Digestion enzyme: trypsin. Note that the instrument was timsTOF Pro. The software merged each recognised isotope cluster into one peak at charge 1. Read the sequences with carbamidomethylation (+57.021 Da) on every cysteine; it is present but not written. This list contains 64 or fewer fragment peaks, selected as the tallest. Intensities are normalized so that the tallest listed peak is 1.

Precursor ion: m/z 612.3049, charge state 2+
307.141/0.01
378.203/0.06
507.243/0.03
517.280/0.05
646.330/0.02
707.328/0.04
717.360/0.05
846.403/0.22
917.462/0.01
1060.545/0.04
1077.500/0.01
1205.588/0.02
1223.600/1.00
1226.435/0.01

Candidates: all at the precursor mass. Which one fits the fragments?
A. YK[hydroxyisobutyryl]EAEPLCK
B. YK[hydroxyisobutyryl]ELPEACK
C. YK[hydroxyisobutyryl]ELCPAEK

YK[hydroxyisobutyryl]EAEPLCK, choice A. Matching the b and y ions to the spectrum gives 11 for A, 8 for B and 6 for C.

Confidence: 0.85
Annotation: 307.141 y2, 378.203 b2, 507.243 b3, 517.280 y4, 646.330 y5, 707.328 b5, 717.360 y6, 846.403 y7, 917.462 b7, 1060.545 y8, 1077.500 b8, 1223.600 precursor